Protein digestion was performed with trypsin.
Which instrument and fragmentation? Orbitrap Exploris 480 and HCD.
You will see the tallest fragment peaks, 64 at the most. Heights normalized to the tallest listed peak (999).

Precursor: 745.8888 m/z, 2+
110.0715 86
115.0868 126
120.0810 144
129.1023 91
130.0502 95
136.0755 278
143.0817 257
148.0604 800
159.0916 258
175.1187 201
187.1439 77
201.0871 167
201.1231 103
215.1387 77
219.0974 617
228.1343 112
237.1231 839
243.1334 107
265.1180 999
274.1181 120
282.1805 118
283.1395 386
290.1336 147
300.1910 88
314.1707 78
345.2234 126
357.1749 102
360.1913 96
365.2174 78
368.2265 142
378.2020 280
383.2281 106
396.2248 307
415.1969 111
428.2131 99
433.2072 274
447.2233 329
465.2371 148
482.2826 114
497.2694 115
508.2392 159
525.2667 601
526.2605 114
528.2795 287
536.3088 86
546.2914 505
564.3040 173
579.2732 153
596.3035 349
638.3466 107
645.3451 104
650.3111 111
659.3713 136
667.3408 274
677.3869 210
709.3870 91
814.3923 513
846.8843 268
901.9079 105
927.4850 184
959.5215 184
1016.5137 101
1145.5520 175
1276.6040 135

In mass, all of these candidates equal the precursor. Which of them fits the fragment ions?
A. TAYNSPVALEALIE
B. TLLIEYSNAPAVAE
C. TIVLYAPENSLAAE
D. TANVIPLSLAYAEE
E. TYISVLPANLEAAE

Candidate E, TYISVLPANLEAAE. Ion types: b and y; matched: 1 for A, 3 for B, 4 for C, 1 for D and 11 for E.

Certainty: 99%
Ion assignments: internal-AA-CO = 115.0868; y1-H2O = 130.0502; immonium Y = 136.0755; internal-AA = 143.0817; y1 = 148.0604; y2-H2O = 201.0871; internal-IS = 201.1231; internal-LE-CO = 215.1387; y2 = 219.0974; internal-NL = 228.1343; a2 = 237.1231; internal-LE = 243.1334; b2 = 265.1180; internal-LPA = 282.1805; internal-PAN = 283.1395; y3 = 290.1336; internal-ISV = 300.1910; internal-LEA = 314.1707; internal-NLE = 357.1749; b3-H2O = 360.1913; b3 = 378.2020; internal-LPAN = 396.2248; internal-ANLE = 428.2131; b4-H2O = 447.2233; b4 = 465.2371; internal-PANLE = 525.2667; a5 = 536.3088; b5-H2O = 546.2914; b5 = 564.3040; internal-PANLEA = 596.3035; b6-H2O = 659.3713; b6 = 677.3869; y8 = 814.3923; y9 = 927.4850; b9 = 959.5215